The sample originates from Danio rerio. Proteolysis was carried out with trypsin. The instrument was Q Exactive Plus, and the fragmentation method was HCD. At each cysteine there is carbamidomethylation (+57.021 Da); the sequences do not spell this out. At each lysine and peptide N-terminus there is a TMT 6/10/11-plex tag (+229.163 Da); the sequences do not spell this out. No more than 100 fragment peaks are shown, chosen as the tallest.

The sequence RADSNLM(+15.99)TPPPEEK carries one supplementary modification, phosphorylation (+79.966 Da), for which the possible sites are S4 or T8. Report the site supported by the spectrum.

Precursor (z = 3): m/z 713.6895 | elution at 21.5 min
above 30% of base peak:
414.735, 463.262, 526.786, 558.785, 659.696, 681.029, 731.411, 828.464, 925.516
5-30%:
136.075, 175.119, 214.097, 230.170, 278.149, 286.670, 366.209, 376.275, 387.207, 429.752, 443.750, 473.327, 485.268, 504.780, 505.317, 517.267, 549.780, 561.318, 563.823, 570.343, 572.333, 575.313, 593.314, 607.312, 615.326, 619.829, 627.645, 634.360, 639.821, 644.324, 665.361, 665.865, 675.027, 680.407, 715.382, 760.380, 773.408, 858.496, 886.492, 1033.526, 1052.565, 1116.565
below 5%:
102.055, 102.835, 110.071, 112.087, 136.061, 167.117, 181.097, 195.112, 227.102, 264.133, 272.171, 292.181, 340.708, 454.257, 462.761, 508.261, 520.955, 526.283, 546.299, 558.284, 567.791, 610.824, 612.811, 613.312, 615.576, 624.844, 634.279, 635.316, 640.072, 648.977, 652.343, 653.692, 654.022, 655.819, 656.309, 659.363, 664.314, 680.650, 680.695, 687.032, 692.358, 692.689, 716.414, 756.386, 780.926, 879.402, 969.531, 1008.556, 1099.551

The site is T8, and the peptide is written RADSNLM(+15.99)T(+79.97)PPPEEK. The observation of b6(2+) at 443.750, b7(2+) at 517.267 and b6 at 886.492 is consistent with T8 and inconsistent with S4.

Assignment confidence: firm
Peaks accounted for: b8-H3PO4(2+) = 558.79 | y5 = 828.46 | y5(2+) = 414.74 | y6 = 925.52 | y4 = 731.41 | y6(2+) = 463.26 | p-H3PO4(3+) = 681.03 | b8-H3PO4 = 1116.57 | b9-H3PO4(2+) = 607.31 | b7(2+) = 517.27 | y4(2+) = 366.21 | b6(2+) = 443.75 | y1 = 376.28 | cleaved tag = 230.17 | b3(2+) = 286.67 | y2 = 505.32 | b6 = 886.49 | a6 = 858.50 | b5(2+) = 387.21 | y7-H3PO4(2+) = 504.78 | b3 = 572.33 | y3 = 634.36 | b7 = 1033.53 | b5 = 773.41 | b7-H2O(2+) = 508.26 | b4 = 659.36 | imm. R-NH3 = 112.09 | y7-H3PO4 = 1008.56 | PP internal = 195.11 | b7-CH4SO = 969.53 | p-CH4SO(3+) isotope = 692.69 | b5-NH3 = 756.39 | PP-CO internal = 167.12 | PE internal = 227.10 | y6-H2O(2+) = 454.26 | imm. E = 102.06 | p-CH4SO(3+) = 692.36